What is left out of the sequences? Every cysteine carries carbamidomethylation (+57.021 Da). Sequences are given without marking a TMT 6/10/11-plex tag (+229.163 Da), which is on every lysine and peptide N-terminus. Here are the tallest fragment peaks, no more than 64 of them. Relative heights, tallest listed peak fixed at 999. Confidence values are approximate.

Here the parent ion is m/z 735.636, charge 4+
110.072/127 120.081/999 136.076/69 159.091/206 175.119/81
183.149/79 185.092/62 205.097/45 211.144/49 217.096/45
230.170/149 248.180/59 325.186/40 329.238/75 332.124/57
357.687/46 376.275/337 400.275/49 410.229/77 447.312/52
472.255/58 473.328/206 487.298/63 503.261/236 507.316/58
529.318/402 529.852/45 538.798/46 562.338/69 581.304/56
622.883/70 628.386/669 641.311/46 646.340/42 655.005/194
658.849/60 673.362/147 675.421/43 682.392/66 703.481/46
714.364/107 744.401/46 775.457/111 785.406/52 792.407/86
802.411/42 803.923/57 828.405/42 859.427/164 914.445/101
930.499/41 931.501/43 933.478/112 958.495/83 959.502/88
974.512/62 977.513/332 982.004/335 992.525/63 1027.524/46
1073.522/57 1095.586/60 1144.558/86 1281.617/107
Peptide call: VAEVFSDPPINFIHADVGEGEAQLR
ID confidence: almost certain
Formula: C129[13C]4H204N33[15N]O41 | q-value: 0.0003 | Protein: ABC transporter (DQK91_16805, A0A6P1ZCE5) | Residues: 228-252 | Observed mass: 2938.515 Da
Matched peaks: 110.072 -> imm H; 120.081 -> imm F; 175.119 -> y1; 183.149 -> int. PI-CO; 211.144 -> int. PI; 230.170 -> tag ion; 325.186 -> int. PIN; 329.238 -> b1; 400.275 -> b2; 472.255 -> int. PINF; 487.298 -> y4; 529.318 -> b3; 628.386 -> b4; 641.311 -> y12 2+; 655.005 -> y18 3+; 673.362 -> y6; 682.392 -> int. PPINFI; 775.457 -> b5; 802.411 -> y7; 828.405 -> y15 2+; 859.427 -> y8; 933.478 -> y17 2+; 958.495 -> y9; 959.502 -> b7-H2O; 977.513 -> b7; 982.004 -> y18 2+; 1073.522 -> y10; 1144.558 -> y11; 1281.617 -> y12

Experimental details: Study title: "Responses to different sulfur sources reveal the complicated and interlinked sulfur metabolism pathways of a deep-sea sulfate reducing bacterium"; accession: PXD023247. Sampled organism(s): Oceanidesulfovibrio marinus. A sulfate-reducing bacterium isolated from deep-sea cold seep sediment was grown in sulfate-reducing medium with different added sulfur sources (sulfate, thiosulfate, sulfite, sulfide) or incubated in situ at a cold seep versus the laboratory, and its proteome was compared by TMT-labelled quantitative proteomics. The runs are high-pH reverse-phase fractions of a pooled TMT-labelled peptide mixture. Sample details: run type: fraction series; strain: CS1; material: cells. Protease: trypsin. Fragmentation was carried out by HCD, with Q Exactive Plus as the instrument.